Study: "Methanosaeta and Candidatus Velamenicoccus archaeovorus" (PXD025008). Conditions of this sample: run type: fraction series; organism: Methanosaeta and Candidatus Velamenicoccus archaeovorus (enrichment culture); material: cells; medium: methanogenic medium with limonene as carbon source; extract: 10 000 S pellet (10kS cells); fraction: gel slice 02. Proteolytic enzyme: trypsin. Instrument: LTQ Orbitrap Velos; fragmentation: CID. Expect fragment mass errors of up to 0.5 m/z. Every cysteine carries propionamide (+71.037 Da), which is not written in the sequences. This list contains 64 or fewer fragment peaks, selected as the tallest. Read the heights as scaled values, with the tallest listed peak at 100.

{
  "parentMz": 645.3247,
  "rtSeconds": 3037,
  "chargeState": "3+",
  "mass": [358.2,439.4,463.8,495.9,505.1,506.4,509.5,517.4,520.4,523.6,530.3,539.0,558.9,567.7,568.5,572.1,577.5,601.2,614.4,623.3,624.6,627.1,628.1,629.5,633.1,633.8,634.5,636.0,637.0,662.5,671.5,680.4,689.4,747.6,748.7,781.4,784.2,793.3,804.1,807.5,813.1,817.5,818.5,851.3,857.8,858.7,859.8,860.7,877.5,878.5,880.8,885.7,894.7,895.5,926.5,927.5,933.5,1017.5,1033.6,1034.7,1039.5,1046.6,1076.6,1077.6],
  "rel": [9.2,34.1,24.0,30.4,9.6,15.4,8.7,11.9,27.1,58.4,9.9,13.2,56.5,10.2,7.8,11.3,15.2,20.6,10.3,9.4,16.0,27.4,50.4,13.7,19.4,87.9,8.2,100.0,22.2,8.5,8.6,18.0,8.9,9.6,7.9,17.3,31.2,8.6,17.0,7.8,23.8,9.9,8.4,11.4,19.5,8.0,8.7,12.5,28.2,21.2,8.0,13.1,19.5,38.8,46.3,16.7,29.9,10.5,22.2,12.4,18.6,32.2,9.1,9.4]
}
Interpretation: DSFPHVTAAINTQEIYK
Confidence: 98%
Other possibilities: none found
Modifications: none
Monoisotopic mass: 1932.9581 Da
Precursor error: -3.0 ppm
Matched intensity: 30%
Backbone bonds with an ion: 7 of 16
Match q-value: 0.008
Residues the ladder does not order: D1-F3, P4-A9, Q13-I15
Interpreted peaks:
mz,ion
680.4,y5
781.4,y6
895.5,y7
505.1,y8²⁺
793.3,y14²⁺
926.5,b9
463.8,b9²⁺
1039.5,b10
520.4,b10²⁺
577.5,b11²⁺
628.1,b12²⁺
813.1,b15²⁺
894.7,b16²⁺
877.5,y7-H2O
784.2,b7 or y14-H2O²⁺
927.5,b9 iso1